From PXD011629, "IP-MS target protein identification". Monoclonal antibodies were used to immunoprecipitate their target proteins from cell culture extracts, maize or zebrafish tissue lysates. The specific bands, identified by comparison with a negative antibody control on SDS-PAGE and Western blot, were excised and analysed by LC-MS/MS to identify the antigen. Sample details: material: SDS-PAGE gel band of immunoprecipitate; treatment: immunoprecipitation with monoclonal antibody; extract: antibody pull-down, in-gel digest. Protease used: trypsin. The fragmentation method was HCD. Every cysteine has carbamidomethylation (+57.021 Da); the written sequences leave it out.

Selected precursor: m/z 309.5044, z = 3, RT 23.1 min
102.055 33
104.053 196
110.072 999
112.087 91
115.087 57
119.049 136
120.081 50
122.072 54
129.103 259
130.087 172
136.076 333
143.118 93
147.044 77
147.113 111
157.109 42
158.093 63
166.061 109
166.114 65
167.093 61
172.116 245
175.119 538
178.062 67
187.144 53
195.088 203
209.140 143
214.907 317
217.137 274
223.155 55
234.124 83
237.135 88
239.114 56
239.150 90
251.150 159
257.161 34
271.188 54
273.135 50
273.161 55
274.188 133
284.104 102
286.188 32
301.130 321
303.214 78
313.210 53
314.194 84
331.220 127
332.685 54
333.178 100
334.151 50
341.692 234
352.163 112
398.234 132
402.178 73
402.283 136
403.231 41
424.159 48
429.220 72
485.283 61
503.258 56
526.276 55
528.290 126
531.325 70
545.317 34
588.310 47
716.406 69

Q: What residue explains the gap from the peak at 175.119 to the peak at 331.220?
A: The gap equals 156.101 and corresponds to arginine (R), which has a residue mass of 156.101.

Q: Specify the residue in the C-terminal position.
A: The residue is arginine (R).

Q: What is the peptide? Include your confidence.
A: MLHVDRR 99%

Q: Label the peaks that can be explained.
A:
y1: 175.119
y2: 331.220
y2^2: 166.114
y4: 545.317
y4^2: 273.161
y5^2: 341.692
y6^2: 398.234
y1-H2O: 157.109
y1-NH3: 158.093
y2-H2O: 313.210
y2-NH3: 314.194
y3-NH3: 429.220
y4-NH3: 528.290
y5-H2O^2: 332.685
y5-NH3^2: 333.178
a2: 217.137
internal-HVD: 352.163
imm. M: 104.053
imm. H: 110.072
imm. R-NH3: 112.087

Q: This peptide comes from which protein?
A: Cleavage and polyadenylation specificity factor subunit 1 (CPSF1, Q10570, Homo sapiens), residues 1383 to 1389.

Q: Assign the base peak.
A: m/z 110.072 represents imm. H, namely the immonium ion of histidine.

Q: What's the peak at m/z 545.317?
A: mz=545.317; ion=y4; description=the last 4 residues (VDRR), charge 1+

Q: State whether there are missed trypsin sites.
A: 1; cleavage was missed after R6.